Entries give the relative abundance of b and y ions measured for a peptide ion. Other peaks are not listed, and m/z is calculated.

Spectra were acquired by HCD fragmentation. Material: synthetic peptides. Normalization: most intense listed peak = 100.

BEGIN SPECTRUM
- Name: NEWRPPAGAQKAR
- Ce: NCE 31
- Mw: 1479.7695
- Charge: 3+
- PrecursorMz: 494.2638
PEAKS
- 619.349,100 (y11^2)
- 683.871,24 (y12^2)
- 526.310,20 (y10^2)
- 448.259,15 (y9^2)
- 630.368,14 (y6)
- 502.310,11 (y4)
- 244.093,9 (b2)
- 374.251,8 (y3)
- 175.119,7 (y1)
- 895.511,7 (y9)
- 701.405,5 (y7)
- 246.156,4 (y2)
- 287.177,4 (y5^2)
- 315.688,4 (y6^2)
- 573.347,4 (y5)
- 586.273,4 (b4)
- 618.318,3 (b11^2)
- 342.167,2 (b5^2)
- 399.733,2 (y8^2)
- 798.458,2 (y8)
- 908.437,2 (b8)
- 251.658,1 (y4^2)
- 293.640,1 (b4^2)
- 430.172,1 (b3)
- 851.416,1 (b7)
- 979.474,1 (b9)
END SPECTRUM

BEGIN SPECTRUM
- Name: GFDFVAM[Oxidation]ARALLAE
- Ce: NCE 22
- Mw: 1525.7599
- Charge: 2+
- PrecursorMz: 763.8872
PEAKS
- 219.098,100 (y2)
- 961.514,57 (y9)
- 332.182,45 (y3)
- 566.261,37 (b5)
- 320.124,33 (b3)
- 467.193,29 (b4)
- 148.060,26 (y1)
- 743.441,25 (y7)
- 672.404,22 (y6)
- 598.300,16 (b11^2)
- 1195.593,16 (b11)
- 654.842,15 (b12^2)
- 690.361,14 (b13^2)
- 890.476,13 (y8)
- 1308.677,12 (b12)
- 205.097,11 (b2)
- 637.298,11 (b6)
- 1060.582,10 (y10)
- 541.758,9 (b10^2)
- 784.333,8 (b7)
- 516.303,6 (y5)
- 1011.472,6 (b9)
- 1082.509,6 (b10)
- 445.266,5 (y4)
- 604.329,4 (y11^2)
- 855.371,4 (b8)
- 1207.650,4 (y11)
END SPECTRUM

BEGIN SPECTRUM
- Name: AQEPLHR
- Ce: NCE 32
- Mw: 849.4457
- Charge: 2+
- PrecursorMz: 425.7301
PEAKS
- 522.315,100 (y4)
- 651.357,44 (y5)
- 175.119,39 (y1)
- 200.103,39 (b2)
- 425.262,28 (y3)
- 312.178,12 (y2)
- 261.661,9 (y4^2)
- 329.146,4 (b3)
END SPECTRUM